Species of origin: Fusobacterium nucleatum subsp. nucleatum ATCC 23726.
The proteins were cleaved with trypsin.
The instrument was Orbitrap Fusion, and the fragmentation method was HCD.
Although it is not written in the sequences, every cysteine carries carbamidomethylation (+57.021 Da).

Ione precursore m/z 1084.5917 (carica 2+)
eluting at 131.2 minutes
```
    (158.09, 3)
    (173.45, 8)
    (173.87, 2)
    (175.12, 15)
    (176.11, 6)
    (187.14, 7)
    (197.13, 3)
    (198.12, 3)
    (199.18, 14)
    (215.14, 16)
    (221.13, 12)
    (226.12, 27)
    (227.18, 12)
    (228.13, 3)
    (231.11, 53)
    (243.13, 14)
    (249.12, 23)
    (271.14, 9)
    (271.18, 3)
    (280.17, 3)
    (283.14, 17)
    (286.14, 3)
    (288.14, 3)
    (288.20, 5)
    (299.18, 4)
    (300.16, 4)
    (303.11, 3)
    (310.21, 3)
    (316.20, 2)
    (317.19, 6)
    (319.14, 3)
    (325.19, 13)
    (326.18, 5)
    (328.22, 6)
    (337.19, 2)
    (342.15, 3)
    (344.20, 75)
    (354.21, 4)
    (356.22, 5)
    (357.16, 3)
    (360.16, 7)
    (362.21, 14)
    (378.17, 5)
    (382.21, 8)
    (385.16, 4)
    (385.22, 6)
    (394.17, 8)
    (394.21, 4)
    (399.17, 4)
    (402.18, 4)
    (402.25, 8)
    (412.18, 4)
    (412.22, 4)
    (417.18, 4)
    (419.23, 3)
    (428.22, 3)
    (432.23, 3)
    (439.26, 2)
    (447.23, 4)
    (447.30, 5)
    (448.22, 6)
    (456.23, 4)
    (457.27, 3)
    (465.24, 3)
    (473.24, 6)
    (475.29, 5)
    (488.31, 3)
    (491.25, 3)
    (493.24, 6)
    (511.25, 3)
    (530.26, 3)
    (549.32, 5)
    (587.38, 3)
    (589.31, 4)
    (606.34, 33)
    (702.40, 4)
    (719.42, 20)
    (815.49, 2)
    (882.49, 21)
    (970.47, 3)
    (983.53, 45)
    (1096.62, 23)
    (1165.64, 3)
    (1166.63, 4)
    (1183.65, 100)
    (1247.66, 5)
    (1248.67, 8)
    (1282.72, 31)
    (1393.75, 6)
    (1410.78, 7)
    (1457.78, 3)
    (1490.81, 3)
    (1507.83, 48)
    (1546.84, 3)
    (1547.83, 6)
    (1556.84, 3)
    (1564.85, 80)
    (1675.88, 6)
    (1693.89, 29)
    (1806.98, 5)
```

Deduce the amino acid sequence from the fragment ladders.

Precursor m/z 1084.5917 at 2+ works out to 2167.169 Da neutral mass.

y-ion ladder, read starting at the C-terminus, from H2O plus a proton (19.018):
y1 175.12: +156.10 = R
y2 288.20: +113.08 = L/I
y3 402.25: +114.05 = N
y4 549.32: +147.07 = F
y5 606.34: +57.02 = G
y6 719.42: +113.08 = L/I
y7 882.49: +163.07 = Y
y8 983.53: +101.04 = T
y9 1096.62: +113.09 = L/I
y10 1183.65: +87.03 = S
y11 1282.72: +99.07 = V
y12 1410.78: +128.06 = Q
y13 1507.83: +97.05 = P
y14 1564.85: +57.02 = G
y15 1693.89: +129.04 = E
y16 1806.98: +113.09 = L/I
Difference between MH+ and the last y ion: 361.20 = residues not identified by this step

Starting from a proton (1.007), the b series reads from the N-terminus:
b2 249.12: +248.11 = a gap consistent with F + T
b3 362.21: +113.09 = L/I
b4 475.29: +113.08 = L/I

From these steps alone: [gap 248.11]LLEGPQVSLTYLGFNLR. I and L are not distinguished.

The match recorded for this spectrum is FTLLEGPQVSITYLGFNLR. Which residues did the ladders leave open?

248.11: FT, 248.116 by calculation
Calculated mass 2167.168 Da; observed 2167.169 Da.

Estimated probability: 99%
Assignments: 1183.65 [y10], 1564.85 [y14], 344.20 [b3-18], 231.11 [b2-18], 1507.83 [y13], 983.53 [y8], 606.34 [y5], 1282.72 [y11], 1693.89 [y15], 226.12 [int. PQ], 1096.62 [y9], 249.12 [b2], 882.49 [y7], 719.42 [y6], 283.14 [int. GPQ], 215.14 [int. TL], 175.12 [y1], 243.13 [int. LE], 362.21 [b3], 199.18 [int. LL-28], 325.19 [int. PQV], 221.13 [a2], 227.18 [int. LL], 402.25 [y3], 382.21 [int. GPQV], 1410.78 [y12], 187.14 [int. TL-28], 1393.75 [y12-17], 1675.88 [y15-18], 385.22 [y3-17], 1547.83 [y14-17], 328.22 [int. TLL], 549.32 [y4], 288.20 [y2], 1806.98 [y16], 447.30 [a4], 356.22 [int. LLE], 475.29 [b4], 702.40 [y6-17], 300.16 [int. LEG], 1166.63 [y10-17], 412.22 [int. PQVS], 589.31 [y5-17], 412.18 [int. EGPQ], 271.18 [y2-17], 1490.81 [y13-17], 197.13 [int. TL-18], 1546.84 [y14-18], 319.14 [int. GFN], 457.27 [int. TLLE], 158.09 [y1-17], 1165.64 [y10-18], 198.12 [int. PQ-28], 228.13 [int. QV], 310.21 [int. TLL-18], 432.23 [int. LGFN]